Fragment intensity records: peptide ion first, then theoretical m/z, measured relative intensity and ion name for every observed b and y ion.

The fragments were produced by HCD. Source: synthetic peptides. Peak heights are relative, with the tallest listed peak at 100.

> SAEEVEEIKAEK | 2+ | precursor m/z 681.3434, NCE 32
147.113 : 22 y1
159.076 : 100 b2
276.155 : 11 y2
288.119 : 62 b3
347.193 : 40 y3
359.211 : 1 y6^2
417.162 : 64 b4
423.732 : 4 y7^2
473.266 : 12 y8^2
475.287 : 47 y4
516.230 : 12 b5
537.787 : 9 y9^2
588.372 : 31 y5
602.309 : 31 y10^2
637.827 : 13 y11^2
645.273 : 6 b6
717.414 : 36 y6
774.315 : 7 b7
846.457 : 96 y7
887.399 : 3 b8
945.525 : 64 y8
1015.494 : 1 b9
1074.568 : 36 y9
1086.531 : 4 b10
1203.610 : 21 y10
1215.574 : 4 b11
1274.647 : 1 y11

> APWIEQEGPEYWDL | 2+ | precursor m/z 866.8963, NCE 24
132.102 : 6 y1
169.097 : 2 b2
247.129 : 33 y2
355.176 : 8 b3
433.208 : 32 y3
468.261 : 12 b4
596.271 : 12 y4
597.303 : 18 b5
725.362 : 17 b6
822.367 : 4 y6
854.404 : 31 b7
879.388 : 9 y7
911.426 : 23 b8
1008.431 : 7 y8
1136.490 : 6 y9
1137.521 : 81 b10
1265.532 : 4 y10
1300.584 : 100 b11
1486.664 : 19 b12
1601.691 : 7 b13

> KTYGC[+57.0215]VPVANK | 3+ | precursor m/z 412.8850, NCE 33
147.113 : 27 y1
230.150 : 5 b2
261.156 : 33 y2
264.661 : 32 y5^2
332.193 : 60 y3
393.213 : 6 b3
394.210 : 1 y7^2
431.261 : 31 y4
450.235 : 14 b4
528.314 : 100 y5
610.265 : 49 b5
627.382 : 2 y6
709.334 : 7 b6

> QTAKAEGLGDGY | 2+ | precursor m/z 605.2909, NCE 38
182.081 : 100 y1
230.114 : 9 b2
239.103 : 69 y2
301.151 : 6 b3
315.166 : 1 b6^2
354.130 : 4 y3
411.151 : 2 y4
429.246 : 2 b4
500.283 : 3 b5
514.754 : 1 b11^2
524.235 : 1 y5
541.262 : 1 y11^2
581.257 : 1 y6
629.325 : 2 b6
686.347 : 1 b7
856.452 : 1 b9
909.431 : 2 y9
971.479 : 1 b10
980.468 : 2 y10
1028.501 : 1 b11
1081.516 : 1 y11

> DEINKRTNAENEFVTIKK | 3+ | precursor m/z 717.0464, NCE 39
147.113 : 64 y1
245.077 : 100 b2
275.208 : 50 y2
358.161 : 9 b3
388.292 : 7 y3
486.249 : 8 b8^2
489.340 : 12 y4
586.289 : 12 b10^2
643.310 : 8 b11^2
707.831 : 20 b12^2
781.366 : 6 b13^2
896.489 : 6 y15^2
1171.570 : 6 b10

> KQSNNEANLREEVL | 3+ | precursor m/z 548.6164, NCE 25
132.102 : 31 y1
231.170 : 5 y2
257.161 : 1 b2
286.643 : 1 b5^2
351.164 : 8 b6^2
386.683 : 3 b7^2
436.745 : 1 y7^2
443.704 : 1 b8^2
458.236 : 1 b4
500.246 : 1 b9^2
572.279 : 4 b5
578.297 : 2 b10^2
642.818 : 2 b11^2
645.357 : 3 y5
694.344 : 1 y12^2
701.321 : 7 b6
707.339 : 57 b12^2
756.874 : 100 b13^2
758.441 : 3 y6
772.358 : 2 b7
872.484 : 10 y7
886.401 : 1 b8
943.521 : 4 y8

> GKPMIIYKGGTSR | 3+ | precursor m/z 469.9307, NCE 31
175.119 : 2 y1
186.124 : 31 b2
262.151 : 1 y2
283.176 : 1 b3
303.172 : 4 y6^2
363.199 : 1 y3
384.704 : 5 y7^2
402.228 : 1 b7^2
414.217 : 1 b4
420.220 : 4 y4
441.246 : 7 y8^2
477.242 : 36 y5
497.788 : 22 y9^2
527.301 : 2 b5
563.308 : 16 y10^2
605.337 : 18 y6
611.834 : 100 y11^2
640.385 : 1 b6
768.400 : 22 y7
803.448 : 1 b7
881.484 : 16 y8
994.568 : 9 y9
1125.609 : 2 y10

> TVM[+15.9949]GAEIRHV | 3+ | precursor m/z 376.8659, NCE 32
118.086 : 20 y1
201.123 : 29 b2
255.145 : 39 y2
262.669 : 18 y4^2
327.190 : 8 y5^2
362.709 : 18 y6^2
391.219 : 23 y7^2
411.246 : 54 y3
464.737 : 23 y8^2
524.330 : 82 y4
653.373 : 94 y5
724.410 : 42 y6
781.432 : 100 y7

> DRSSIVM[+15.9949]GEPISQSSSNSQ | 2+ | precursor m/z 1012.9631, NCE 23
147.076 : 4 y1
234.108 : 12 y2
272.135 : 3 b2
348.151 : 8 y3
359.167 : 2 b3
435.183 : 9 y4
446.199 : 3 b4
522.215 : 10 y5
544.756 : 1 b10^2
559.283 : 19 b5
601.298 : 1 b11^2
609.247 : 20 y6
644.814 : 1 b12^2
658.352 : 28 b6
708.843 : 1 b13^2
737.306 : 8 y7
752.359 : 3 b14^2
795.875 : 1 b15^2
805.387 : 22 b7
824.338 : 37 y8
839.391 : 1 b16^2
862.409 : 4 b8
896.413 : 8 b17^2
937.422 : 1 y9
939.929 : 28 b18^2
955.450 : 1 y18^2
991.451 : 100 b9
1034.475 : 62 y10
1088.504 : 1 b10
1163.517 : 1 y11
1201.588 : 48 b11
1220.539 : 5 y12
1288.620 : 6 b12
1367.574 : 4 y13
1416.679 : 9 b13
1466.643 : 1 y14
1503.711 : 2 b14
1590.743 : 1 b15

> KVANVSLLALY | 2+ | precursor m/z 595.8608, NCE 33
182.081 : 50 y1
228.171 : 1 b2
295.165 : 33 y2
299.208 : 2 b3
300.179 : 2 b6^2
356.721 : 5 b7^2
366.202 : 1 y3
413.263 : 12 b8^2
448.782 : 3 b9^2
479.286 : 1 y4
512.319 : 9 b5
599.351 : 8 b6
679.403 : 2 y6
712.435 : 66 b7
825.519 : 49 b8
896.556 : 100 b9
1009.640 : 13 b10

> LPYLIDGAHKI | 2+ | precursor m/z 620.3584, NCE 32
132.102 : 2 y1
211.144 : 29 b2
260.197 : 20 y2
374.207 : 100 b3
377.216 : 1 y7^2
397.256 : 19 y3
433.758 : 1 y8^2
468.293 : 2 y4
487.292 : 24 b4
515.290 : 6 y9^2
525.314 : 24 y5
554.811 : 11 b10^2
563.816 : 59 y10^2
600.376 : 2 b5
640.341 : 31 y6
715.403 : 2 b6
753.425 : 45 y7
843.461 : 1 b8
866.509 : 47 y8
980.520 : 3 b9
1029.573 : 41 y9
1108.615 : 1 b10
1126.625 : 9 y10

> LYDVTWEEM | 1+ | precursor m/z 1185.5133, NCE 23
150.058 : 2 y1
277.155 : 2 b2
279.101 : 10 y2
392.182 : 20 b3
408.144 : 12 y3
491.250 : 18 b4
592.298 : 47 b5
594.223 : 56 y4
695.271 : 64 y5
778.377 : 75 b6
794.339 : 20 y6
907.420 : 99 b7
909.366 : 11 y7
1036.462 : 100 b8
1072.429 : 2 y8